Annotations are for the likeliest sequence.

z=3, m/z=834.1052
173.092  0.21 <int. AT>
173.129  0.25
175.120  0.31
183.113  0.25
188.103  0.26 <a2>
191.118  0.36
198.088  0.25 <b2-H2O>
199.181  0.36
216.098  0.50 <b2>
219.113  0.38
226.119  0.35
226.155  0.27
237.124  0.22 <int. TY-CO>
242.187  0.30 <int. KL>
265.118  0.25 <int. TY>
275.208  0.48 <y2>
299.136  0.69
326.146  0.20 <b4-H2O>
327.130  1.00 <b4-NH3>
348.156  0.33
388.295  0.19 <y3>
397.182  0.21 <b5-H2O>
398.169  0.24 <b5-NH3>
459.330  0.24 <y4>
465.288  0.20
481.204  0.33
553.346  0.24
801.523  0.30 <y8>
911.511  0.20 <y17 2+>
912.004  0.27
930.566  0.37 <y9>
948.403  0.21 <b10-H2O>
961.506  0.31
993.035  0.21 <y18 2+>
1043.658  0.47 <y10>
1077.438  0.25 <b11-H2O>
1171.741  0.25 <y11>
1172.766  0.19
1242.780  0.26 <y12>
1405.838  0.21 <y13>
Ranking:
  QSGAATYTADEYAKLEGTLAALKK (99%)
Mods: none | Chemical formula: C110H178N28O38 | Monoisotopic mass: 2499.2857 Da | Neutral mass: 2499.294 Da | Stretches of unproven order: Q1-S2, G3-T6, T8-E11, G17-A20

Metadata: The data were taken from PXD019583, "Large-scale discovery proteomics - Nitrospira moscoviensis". Species sampled: Nitrospira moscoviensis. Recorded for this sample: strain: M-1; genome: NZ_CP011801.1; material: cells; medium: NOB mineral salts medium with nitrite; setting: membrane bioreactor, steady state; extract: membrane protein fraction (DDM solubilised). The peptides result from digestion with trypsin. The instrument in this experiment was Q Exactive.